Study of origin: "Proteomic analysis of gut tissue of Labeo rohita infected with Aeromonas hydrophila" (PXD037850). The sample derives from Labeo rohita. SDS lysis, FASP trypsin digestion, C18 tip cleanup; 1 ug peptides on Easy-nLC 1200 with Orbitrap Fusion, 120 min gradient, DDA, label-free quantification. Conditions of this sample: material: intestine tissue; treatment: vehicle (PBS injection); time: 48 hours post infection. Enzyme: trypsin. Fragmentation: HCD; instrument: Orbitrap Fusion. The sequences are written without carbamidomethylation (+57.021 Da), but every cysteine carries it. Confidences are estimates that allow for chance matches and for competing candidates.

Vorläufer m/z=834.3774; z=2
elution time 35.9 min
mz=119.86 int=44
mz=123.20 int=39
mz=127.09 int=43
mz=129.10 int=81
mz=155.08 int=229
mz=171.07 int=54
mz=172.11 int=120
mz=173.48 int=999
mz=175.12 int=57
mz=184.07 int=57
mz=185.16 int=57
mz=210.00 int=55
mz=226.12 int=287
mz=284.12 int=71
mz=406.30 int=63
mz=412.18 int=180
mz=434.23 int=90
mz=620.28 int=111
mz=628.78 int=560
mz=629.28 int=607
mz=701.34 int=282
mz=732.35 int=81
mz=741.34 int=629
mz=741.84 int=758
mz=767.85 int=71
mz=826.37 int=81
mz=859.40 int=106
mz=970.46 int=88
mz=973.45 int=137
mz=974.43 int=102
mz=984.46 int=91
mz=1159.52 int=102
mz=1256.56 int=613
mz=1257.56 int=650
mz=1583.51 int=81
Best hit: GEPGAPGENGTPGAM[Oxidation]GPR
Match confidence: 90%
PTMs: oxidation on M15 | Calculated mass: 1666.7369 Da | Mass error: +2.0 ppm | Cleavages seen: 8 of 17 | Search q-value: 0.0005
Fragment matches: y1 = 175.12 | internal PGA = 226.12 | b3 = 284.12 | b5 = 412.18 | y13-NH3++ = 620.28 | y13++ = 628.78 | y13++ 13C = 629.28 | y7 = 701.34 | y16++ = 741.34 | y16++ 13C = 741.84 | y9 = 859.40 | y10 = 973.45 | y12 = 1159.52 | y13 = 1256.56 | y13 13C = 1257.56